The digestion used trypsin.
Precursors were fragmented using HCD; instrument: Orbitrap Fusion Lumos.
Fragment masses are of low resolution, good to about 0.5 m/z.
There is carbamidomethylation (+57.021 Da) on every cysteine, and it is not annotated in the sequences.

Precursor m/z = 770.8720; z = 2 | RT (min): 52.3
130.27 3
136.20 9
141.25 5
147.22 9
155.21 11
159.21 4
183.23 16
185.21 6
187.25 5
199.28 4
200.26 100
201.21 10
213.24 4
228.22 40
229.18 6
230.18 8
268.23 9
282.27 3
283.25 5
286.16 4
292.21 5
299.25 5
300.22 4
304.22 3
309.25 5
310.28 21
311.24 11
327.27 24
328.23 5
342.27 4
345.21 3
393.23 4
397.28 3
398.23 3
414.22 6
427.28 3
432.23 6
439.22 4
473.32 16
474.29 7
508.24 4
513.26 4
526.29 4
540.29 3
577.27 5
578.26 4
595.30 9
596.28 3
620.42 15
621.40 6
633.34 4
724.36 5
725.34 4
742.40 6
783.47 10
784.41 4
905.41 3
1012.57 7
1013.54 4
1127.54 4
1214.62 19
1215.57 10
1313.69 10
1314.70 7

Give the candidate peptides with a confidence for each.
NLVSDTQYFYYK
How sure: secure

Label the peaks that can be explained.
136.20 [imm(Y)] | 147.22 [y1] | 200.26 [a2] | 228.22 [b2] | 292.21 [y2-H2O] | 299.25 [a3] | 309.25 [b3-H2O] | 310.28 [y2 or b3-NH3] | 327.27 [b3] | 397.28 [b4-NH3] | 414.22 [b4] | 473.32 [y3] | 474.29 [y3 13C] | 620.42 [y4] | 621.40 [y4 13C] | 783.47 [y5] | 784.41 [y5 13C] | 1012.57 [y7] | 1013.54 [y7 13C] | 1127.54 [y8] | 1214.62 [y9] | 1215.57 [y9 13C] | 1313.69 [y10] | 1314.70 [y10 13C]